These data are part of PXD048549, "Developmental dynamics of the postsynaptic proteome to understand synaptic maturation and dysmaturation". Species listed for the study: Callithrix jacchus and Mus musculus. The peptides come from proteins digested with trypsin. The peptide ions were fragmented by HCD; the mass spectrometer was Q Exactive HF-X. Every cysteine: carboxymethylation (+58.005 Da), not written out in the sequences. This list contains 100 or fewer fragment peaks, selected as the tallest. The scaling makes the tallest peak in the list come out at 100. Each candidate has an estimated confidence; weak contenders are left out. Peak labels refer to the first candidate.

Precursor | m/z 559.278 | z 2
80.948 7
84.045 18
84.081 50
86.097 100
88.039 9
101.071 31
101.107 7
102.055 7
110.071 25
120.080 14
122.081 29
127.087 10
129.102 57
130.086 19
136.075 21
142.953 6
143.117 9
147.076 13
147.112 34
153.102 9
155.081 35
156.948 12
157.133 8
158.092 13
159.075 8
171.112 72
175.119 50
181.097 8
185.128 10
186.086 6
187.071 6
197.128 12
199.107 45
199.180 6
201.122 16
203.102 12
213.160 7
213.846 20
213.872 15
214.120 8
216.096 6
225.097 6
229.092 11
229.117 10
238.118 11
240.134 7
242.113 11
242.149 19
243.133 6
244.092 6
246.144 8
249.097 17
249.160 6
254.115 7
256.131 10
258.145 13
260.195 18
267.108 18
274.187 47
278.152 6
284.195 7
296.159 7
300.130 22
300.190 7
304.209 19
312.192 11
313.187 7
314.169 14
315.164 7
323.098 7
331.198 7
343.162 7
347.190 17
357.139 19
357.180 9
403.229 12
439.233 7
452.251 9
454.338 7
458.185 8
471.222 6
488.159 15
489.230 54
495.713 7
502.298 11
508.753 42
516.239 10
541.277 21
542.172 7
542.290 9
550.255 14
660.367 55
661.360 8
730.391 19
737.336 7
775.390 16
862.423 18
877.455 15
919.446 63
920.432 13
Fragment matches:
| m/z | ion |
|---|---|
| 175.12 | y1 |
| 274.19 | y2 |
| 403.23 | y3 |
| 502.30 | y4 |
| 660.37 | y6 |
| 775.39 | y7 |
| 862.42 | y8 |
| 919.45 | y9 |
| 508.75 | y10(2+) |
| 199.11 | b2 |
| 256.13 | b3 |
| 343.16 | b4 |
| 458.19 | b5 |
| 158.09 | y1-NH3 |
| 181.10 | b2-H2O |
| 238.12 | b3-H2O |
| 171.11 | a2 |
| 315.16 | a4 |
| 240.13 | internal GTV-H2O |
| 242.11 | internal PGS |
| 258.15 | internal GTV |
| 357.14 | internal PGSD |
| 84.05 | immonium E-H2O |
| 88.04 | immonium D |
| 102.06 | immonium E |
Possible peptides:
1) TPGSDGTVEVR | confident
Modified residues: none
Intensity explained: 34%
Bonds covered: 9 of 10